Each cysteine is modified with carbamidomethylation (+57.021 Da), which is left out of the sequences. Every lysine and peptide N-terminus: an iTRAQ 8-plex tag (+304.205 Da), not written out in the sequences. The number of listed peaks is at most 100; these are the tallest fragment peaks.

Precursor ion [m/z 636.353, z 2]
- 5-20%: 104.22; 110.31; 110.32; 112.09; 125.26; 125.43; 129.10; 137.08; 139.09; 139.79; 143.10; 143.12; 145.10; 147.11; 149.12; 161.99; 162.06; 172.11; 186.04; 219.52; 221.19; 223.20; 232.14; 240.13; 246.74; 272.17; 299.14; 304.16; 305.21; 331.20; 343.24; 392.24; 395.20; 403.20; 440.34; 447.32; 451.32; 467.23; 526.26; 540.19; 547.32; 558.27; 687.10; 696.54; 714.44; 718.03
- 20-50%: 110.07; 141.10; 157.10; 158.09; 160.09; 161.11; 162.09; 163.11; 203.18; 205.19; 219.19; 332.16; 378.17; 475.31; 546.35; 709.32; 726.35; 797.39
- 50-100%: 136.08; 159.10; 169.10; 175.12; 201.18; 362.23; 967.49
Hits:
  GIAPAYYGR | secure, 99%
Modifications: only the fixed ones
Elemental formula: C52[13C]7H90N15[15N]O15
Share of listed intensity explained: 40%
Measured neutral mass: 1270.691 Da
Stretches of unproven order: P4-A5
Assignments: 175.12 y(1), 136.08 imm. Y, 362.23 b(1), 158.09 y(1)-NH3, 726.35 y(6), 475.31 b(2), 546.35 b(3), 332.16 int. PAY, 797.39 y(7), 378.17 y(3)-NH3, 709.32 y(6)-NH3, 112.09 imm. R-NH3, 395.20 y(3), 447.32 a(2), 240.13 int. APA, 305.21 tag ion, 714.44 b(5), 558.27 y(4), 232.14 y(2), 137.08 imm. Y isotope, 403.20 int. APAY

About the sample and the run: Taxon: Phaeodactylum tricornutum. Conditions of this sample: material: cells; fraction: fraction 2. Spectra were acquired on LTQ Orbitrap Velos.